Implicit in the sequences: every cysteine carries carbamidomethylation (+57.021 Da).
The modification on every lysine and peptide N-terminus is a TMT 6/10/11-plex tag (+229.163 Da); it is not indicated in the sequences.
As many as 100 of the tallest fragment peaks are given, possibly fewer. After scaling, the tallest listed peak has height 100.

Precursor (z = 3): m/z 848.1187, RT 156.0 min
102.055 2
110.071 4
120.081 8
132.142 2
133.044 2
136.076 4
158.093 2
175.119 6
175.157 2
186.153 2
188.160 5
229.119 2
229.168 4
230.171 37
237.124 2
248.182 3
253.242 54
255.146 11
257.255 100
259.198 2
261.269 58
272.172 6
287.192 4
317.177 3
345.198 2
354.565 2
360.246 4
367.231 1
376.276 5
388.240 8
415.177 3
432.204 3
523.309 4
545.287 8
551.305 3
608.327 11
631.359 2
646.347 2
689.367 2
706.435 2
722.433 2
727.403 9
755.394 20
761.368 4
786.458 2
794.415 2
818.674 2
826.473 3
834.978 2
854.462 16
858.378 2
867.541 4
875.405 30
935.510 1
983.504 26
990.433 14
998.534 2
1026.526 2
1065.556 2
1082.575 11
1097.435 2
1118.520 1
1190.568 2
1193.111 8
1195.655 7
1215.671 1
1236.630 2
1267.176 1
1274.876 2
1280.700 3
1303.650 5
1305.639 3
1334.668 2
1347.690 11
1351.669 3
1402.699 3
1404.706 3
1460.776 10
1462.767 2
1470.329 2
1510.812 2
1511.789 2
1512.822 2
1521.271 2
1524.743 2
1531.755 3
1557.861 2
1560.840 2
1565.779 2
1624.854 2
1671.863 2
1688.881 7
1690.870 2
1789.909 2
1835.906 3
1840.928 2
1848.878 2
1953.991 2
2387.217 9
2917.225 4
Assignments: imm(E) (102.055); imm(F) (120.081); imm(C(cam)) (133.044); imm(Y) (136.076); y1-NH3 (158.093); y1 (175.119); whole tag (230.171); y2-NH3 (255.146); a1 (259.198); y2 (272.172); b1 (287.192); a2 (360.246); b2 (388.240); y3-NH3 (415.177); y3 (432.204); a3 (523.309); y4 (545.287); b3 (551.305); b4 (608.327); a5 (727.403); b5 (755.394); y6 (761.368); a6 (826.473); b6 (854.462); y7-NH3 (858.378); y7 (875.405); b7 (983.504); y8 (990.433); b8 (1082.575); b9 (1195.655); y9 (1347.690); y10 (1460.776); y12-NH3 (1671.863); y12 (1688.881)
Proposed peptides: {"GTYGFVEVIKDNSEICPR": "99%"}
PTMs: only the fixed ones
Chemical formula: C107[13C]8H182N26[15N]2O34S
Monoisotopic mass: 2541.3303 Da
Precursor error: +1.6 ppm
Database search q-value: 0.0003
Taxon: Mytilus galloprovincialis
Neutral mass: 2541.334 Da

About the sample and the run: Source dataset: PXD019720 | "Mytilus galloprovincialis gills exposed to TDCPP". Material from Mytilus galloprovincialis was analysed. Sample conditions: run type: fraction series; material: gills; mixed conditions: control, solvent control (acetone) and TDCPP 10 µg/L at 7 and 28 days; extract: high pH reversed-phase peptide fraction; fraction: fraction 5. Digestion enzyme: trypsin. Measurements were performed with LTQ Orbitrap Elite as the instrument.